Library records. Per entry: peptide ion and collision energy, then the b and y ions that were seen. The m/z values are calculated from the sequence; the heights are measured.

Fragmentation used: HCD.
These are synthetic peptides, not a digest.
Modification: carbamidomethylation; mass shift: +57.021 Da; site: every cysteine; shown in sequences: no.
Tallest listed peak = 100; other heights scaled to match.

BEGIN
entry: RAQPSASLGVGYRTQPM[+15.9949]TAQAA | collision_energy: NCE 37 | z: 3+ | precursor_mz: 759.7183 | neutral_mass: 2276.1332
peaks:
ion 161.092: 21 <y2>
ion 270.648: 3 <b5^2>
ion 289.151: 9 <y3>
ion 349.683: 5 <b7^2>
ion 356.204: 17 <b3>
ion 434.735: 9 <b9^2>
ion 484.270: 2 <b10^2>
ion 540.289: 3 <b5>
ion 611.326: 13 <b6>
ion 672.363: 16 <b13^2>
ion 698.358: 36 <b7>
ion 705.346: 4 <y13^2>
ion 722.886: 13 <b14^2>
ion 786.916: 100 <b15^2>
ion 811.442: 15 <b8>
ion 835.442: 6 <b16^2>
ion 868.464: 36 <b9>
ion 908.960: 15 <b17^2>
ion 934.430: 3 <y9>
ion 959.484: 10 <b18^2>
ion 967.532: 6 <b10>
ion 995.002: 12 <b19^2>
ion 1024.553: 6 <b11>
ion 1059.031: 7 <b20^2>
END

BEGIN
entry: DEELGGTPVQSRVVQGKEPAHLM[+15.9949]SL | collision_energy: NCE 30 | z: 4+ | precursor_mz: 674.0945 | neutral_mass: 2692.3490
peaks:
ion 110.071: 5 <imm. H>
ion 132.102: 16 <y1>
ion 245.077: 100 <b2>
ion 366.169: 11 <y3>
ion 374.119: 82 <b3>
ion 479.253: 7 <y4>
ion 487.203: 10 <b4>
ion 616.312: 5 <y5>
ion 632.344: 5 <y17^3>
ion 664.695: 65 <y18^3>
ion 687.349: 7 <y6>
ion 693.355: 5 <b20^3>
ion 698.377: 8 <y19^3>
ion 717.384: 10 <y20^3>
ion 736.392: 64 <y21^3>
ion 774.086: 25 <y22^3>
ion 784.402: 18 <y7>
ion 817.100: 6 <y23^3>
ion 834.448: 12 <y15^2>
ion 898.478: 9 <y16^2>
ion 913.445: 9 <y8>
ion 948.012: 8 <y17^2>
ion 996.538: 51 <y18^2>
ion 1104.084: 10 <y21^2>
END

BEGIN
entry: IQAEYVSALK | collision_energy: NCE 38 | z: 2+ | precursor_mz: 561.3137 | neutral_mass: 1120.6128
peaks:
ion 147.113: 35 <y1>
ion 242.150: 71 <b2>
ion 260.197: 32 <y2>
ion 313.187: 13 <b3>
ion 331.234: 31 <y3>
ion 340.703: 1 <y6^2>
ion 418.266: 100 <y4>
ion 442.230: 1 <b4>
ion 517.334: 39 <y5>
ion 605.293: 1 <b5>
ion 680.398: 38 <y6>
ion 809.440: 24 <y7>
ion 880.477: 73 <y8>
ion 1008.536: 8 <y9>
END

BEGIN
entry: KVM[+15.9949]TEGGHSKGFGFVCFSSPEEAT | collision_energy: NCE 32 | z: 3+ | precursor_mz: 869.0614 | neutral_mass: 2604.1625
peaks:
ion 120.066: 97 <y1>
ion 191.103: 74 <y2>
ion 228.171: 14 <b2>
ion 320.145: 16 <y3>
ion 375.206: 15 <b3>
ion 428.703: 8 <b8^2>
ion 449.188: 4 <y4>
ion 472.219: 5 <b9^2>
ion 476.254: 4 <b4>
ion 536.266: 12 <b10^2>
ion 546.241: 100 <y5>
ion 564.777: 8 <b11^2>
ion 605.296: 19 <b5>
ion 633.273: 14 <y6>
ion 638.311: 14 <b12^2>
ion 662.318: 6 <b6>
ion 666.822: 10 <b13^2>
ion 719.339: 8 <b7>
ion 740.356: 43 <b14^2>
ion 789.890: 79 <b15^2>
ion 856.398: 27 <b8>
ion 869.906: 50 <b16^2>
ion 943.430: 55 <b9>
ion 943.440: 55 <b17^2>
ion 972.433: 4 <y18^2>
ion 986.956: 24 <b18^2>
ion 1030.472: 67 <b19^2>
ion 1071.525: 7 <b10>
ion 1143.520: 18 <b21^2>
ion 1208.041: 6 <b22^2>
END

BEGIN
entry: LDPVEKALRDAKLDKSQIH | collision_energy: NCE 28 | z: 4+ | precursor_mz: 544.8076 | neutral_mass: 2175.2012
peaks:
ion 156.077: 24 <y1>
ion 229.118: 19 <b2>
ion 269.161: 2 <y2>
ion 306.677: 1 <y5^2>
ion 326.171: 1 <b3>
ion 364.190: 1 <y6^2>
ion 420.732: 1 <y7^2>
ion 446.258: 1 <b12^3>
ion 484.251: 3 <y4>
ion 484.780: 1 <y8^2>
ion 498.951: 1 <y13^3>
ion 520.298: 5 <y9^2>
ion 541.649: 3 <y14^3>
ion 584.664: 13 <y15^3>
ion 612.346: 4 <y5>
ion 617.686: 12 <y16^3>
ion 636.690: 1 <b17^3>
ion 650.037: 100 <y17^3>
ion 668.883: 4 <b12^2>
ion 674.385: 1 <b18^3>
ion 682.377: 1 <b6>
ion 688.380: 17 <y18^3>
ion 712.404: 2 <y12^2>
ion 727.373: 2 <y6>
ion 747.923: 2 <y13^2>
ion 811.970: 1 <y14^2>
ion 840.457: 3 <y7>
ion 876.492: 5 <y15^2>
ion 926.026: 1 <y16^2>
END

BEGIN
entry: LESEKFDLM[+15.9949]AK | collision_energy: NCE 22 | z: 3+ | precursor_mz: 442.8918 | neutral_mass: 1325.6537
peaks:
ion 147.113: 1 <y1>
ion 218.150: 1 <y2>
ion 243.134: 21 <b2>
ion 330.166: 1 <b3>
ion 365.185: 1 <y3>
ion 367.690: 1 <b6^2>
ion 370.686: 1 <y6^2>
ion 425.203: 1 <b7^2>
ion 434.733: 5 <y7^2>
ion 459.209: 1 <b4>
ion 478.269: 2 <y4>
ion 499.255: 2 <y8^2>
ion 542.771: 100 <y9^2>
ion 587.304: 1 <b5>
ion 593.296: 3 <y5>
ion 607.292: 43 <y10^2>
ion 740.365: 3 <y6>
ion 849.399: 1 <b7>
ion 868.460: 1 <y7>
END

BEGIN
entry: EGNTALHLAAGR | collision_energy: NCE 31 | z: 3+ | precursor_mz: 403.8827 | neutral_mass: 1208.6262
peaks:
ion 175.119: 27 <y1>
ion 187.071: 2 <b2>
ion 232.140: 8 <y2>
ion 244.153: 3 <y5^2>
ion 301.114: 1 <b3>
ion 303.178: 36 <y3>
ion 312.682: 49 <y6^2>
ion 369.224: 16 <y7^2>
ion 374.215: 100 <y4>
ion 404.743: 8 <y8^2>
ion 455.267: 3 <y9^2>
ion 487.299: 78 <y5>
ion 624.358: 30 <y6>
ion 737.442: 11 <y7>
ion 808.479: 5 <y8>
END